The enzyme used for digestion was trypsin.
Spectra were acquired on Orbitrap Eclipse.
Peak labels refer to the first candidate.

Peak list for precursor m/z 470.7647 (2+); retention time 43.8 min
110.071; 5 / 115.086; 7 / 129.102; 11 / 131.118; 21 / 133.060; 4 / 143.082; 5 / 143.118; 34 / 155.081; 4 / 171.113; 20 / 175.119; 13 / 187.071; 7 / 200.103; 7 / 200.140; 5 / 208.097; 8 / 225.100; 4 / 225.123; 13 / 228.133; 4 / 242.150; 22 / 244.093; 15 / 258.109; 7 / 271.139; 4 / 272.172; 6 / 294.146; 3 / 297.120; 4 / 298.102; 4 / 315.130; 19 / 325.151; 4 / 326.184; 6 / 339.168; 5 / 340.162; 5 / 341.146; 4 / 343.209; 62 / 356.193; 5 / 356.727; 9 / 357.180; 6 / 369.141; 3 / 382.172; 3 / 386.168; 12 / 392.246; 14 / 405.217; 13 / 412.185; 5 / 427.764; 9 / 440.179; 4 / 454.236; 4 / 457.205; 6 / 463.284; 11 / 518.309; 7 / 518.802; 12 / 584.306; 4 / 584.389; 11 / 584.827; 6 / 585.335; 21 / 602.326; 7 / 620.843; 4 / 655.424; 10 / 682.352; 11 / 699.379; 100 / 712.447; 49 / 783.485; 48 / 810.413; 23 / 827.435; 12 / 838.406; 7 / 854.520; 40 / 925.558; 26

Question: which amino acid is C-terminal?
Proline, written P.

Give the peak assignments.
225.123: b2-NH3, 242.150: b2, 272.172: y2, 326.184: y3-NH3, 339.168: b3-NH3, 343.209: y3, 356.193: b3, 405.217: y7-H2O 2+, 454.236: y4-H2O, 585.335: y5, 682.352: y6-NH3, 699.379: y6, 810.413: y7-NH3, 827.435: y7

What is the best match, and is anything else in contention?
1) LQNLEARP (confidence 99%)
Apparently also in the isolation window: VAADQAAAGALKPAR (3+, m/z 470.60): 171.113: b2, 175.119: y1, 584.389: y5, 655.424: y6, 712.447: y7, 783.485: y8, 854.520: y9, 925.558: y10